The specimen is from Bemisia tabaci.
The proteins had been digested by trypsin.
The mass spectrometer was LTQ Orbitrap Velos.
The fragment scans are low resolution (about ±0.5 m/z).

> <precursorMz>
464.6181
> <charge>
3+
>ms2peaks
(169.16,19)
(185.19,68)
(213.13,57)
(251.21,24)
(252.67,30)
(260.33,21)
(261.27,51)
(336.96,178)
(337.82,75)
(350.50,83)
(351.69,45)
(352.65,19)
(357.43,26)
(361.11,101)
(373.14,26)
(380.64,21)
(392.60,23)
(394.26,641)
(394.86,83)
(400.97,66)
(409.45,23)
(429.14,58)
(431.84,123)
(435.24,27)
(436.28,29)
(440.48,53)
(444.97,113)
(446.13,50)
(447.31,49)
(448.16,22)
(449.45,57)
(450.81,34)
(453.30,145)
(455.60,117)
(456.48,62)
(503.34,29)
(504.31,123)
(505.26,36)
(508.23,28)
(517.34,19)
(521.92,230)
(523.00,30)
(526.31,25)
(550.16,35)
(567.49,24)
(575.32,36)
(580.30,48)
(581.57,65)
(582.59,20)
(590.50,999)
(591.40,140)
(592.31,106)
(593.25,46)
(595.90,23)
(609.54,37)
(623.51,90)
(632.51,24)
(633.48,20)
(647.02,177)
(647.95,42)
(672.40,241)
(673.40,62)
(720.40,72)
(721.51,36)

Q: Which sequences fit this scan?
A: VLHLEKPAPIFK (99%)

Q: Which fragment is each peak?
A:
590.50  y10^2+
394.26  y10^3+
672.40  y6
521.92  y9^2+
336.96  y6^2+
647.02  y11^2+
504.31  y4
431.84  y11^3+
444.97  b8^2+
361.11  b6^2+ or b10-H2O^3+
623.51  b11^2+
720.40  b6
185.19  a2
673.40  y6 iso1
213.13  b2
575.32  y5
721.51  b6 iso1
505.26  y4 iso1